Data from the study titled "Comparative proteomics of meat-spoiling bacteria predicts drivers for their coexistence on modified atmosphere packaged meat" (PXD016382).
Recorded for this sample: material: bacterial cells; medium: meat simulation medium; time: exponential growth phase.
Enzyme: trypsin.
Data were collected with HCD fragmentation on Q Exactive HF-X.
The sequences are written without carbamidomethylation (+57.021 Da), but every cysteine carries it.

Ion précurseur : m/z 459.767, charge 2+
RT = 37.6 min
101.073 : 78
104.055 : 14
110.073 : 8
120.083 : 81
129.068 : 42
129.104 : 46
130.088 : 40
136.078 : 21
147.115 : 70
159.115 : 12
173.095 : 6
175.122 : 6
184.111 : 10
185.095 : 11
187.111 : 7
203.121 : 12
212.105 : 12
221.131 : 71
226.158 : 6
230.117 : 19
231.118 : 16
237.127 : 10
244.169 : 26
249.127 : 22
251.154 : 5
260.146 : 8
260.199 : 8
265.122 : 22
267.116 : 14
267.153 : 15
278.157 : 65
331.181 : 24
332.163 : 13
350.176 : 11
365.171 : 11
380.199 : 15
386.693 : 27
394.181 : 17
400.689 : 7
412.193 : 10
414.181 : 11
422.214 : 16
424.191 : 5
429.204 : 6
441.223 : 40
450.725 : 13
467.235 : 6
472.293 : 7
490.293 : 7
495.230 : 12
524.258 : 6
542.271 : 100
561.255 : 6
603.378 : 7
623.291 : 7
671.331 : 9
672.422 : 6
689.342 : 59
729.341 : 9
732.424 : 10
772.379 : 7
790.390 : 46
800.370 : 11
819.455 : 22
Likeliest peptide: VSELTELK (good, 90%)
Modified residues: none | Chemical formula: C40H71N9O15 | Intensity explained: 17% | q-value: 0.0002 | Protein match: Tyrosine recombinase XerD (xerD, A0A2R8A146) | Organism: Carnobacterium divergens | Precursor neutral mass: 917.519 Da | Order not shown by the fragments: T5-E6
Marked peaks:
101.073 : 78 (?)
104.055 : 14 (?)
110.073 : 8 (?)
120.083 : 81 (?)
129.068 : 42 (?)
129.104 : 46 (y1-H2O)
130.088 : 40 (y1-NH3)
136.078 : 21 (?)
147.115 : 70 (y1)
159.115 : 12 (a2)
173.095 : 6 (?)
175.122 : 6 (?)
184.111 : 10 (?)
185.095 : 11 (?)
187.111 : 7 (b2)
203.121 : 12 (?)
212.105 : 12 (?)
221.131 : 71 (?)
226.158 : 6 (?)
230.117 : 19 (?)
231.118 : 16 (?)
237.127 : 10 (?)
244.169 : 26 (?)
249.127 : 22 (?)
251.154 : 5 (?)
260.146 : 8 (?)
260.199 : 8 (y2)
265.122 : 22 (?)
267.116 : 14 (?)
267.153 : 15 (?)
278.157 : 65 (?)
331.181 : 24 (?)
332.163 : 13 (?)
350.176 : 11 (?)
365.171 : 11 (?)
380.199 : 15 (?)
386.693 : 27 (?)
394.181 : 17 (?)
400.689 : 7 (?)
412.193 : 10 (?)
414.181 : 11 (?)
422.214 : 16 (?)
424.191 : 5 (?)
429.204 : 6 (?)
441.223 : 40 (?)
450.725 : 13 (?)
467.235 : 6 (?)
472.293 : 7 (?)
490.293 : 7 (y4)
495.230 : 12 (?)
524.258 : 6 (?)
542.271 : 100 (?)
561.255 : 6 (?)
603.378 : 7 (y5)
623.291 : 7 (?)
671.331 : 9 (?)
672.422 : 6 (?)
689.342 : 59 (?)
729.341 : 9 (?)
732.424 : 10 (y6)
772.379 : 7 (?)
790.390 : 46 (?)
800.370 : 11 (?)
819.455 : 22 (y7)
Likely co-fragmented peptide: GATFTYMK (2+), giving 129.068 is b2; 230.117 is b3; 278.157 is y2; 441.223 is y3; 542.271 is y4; 689.342 is y5; 790.390 is y6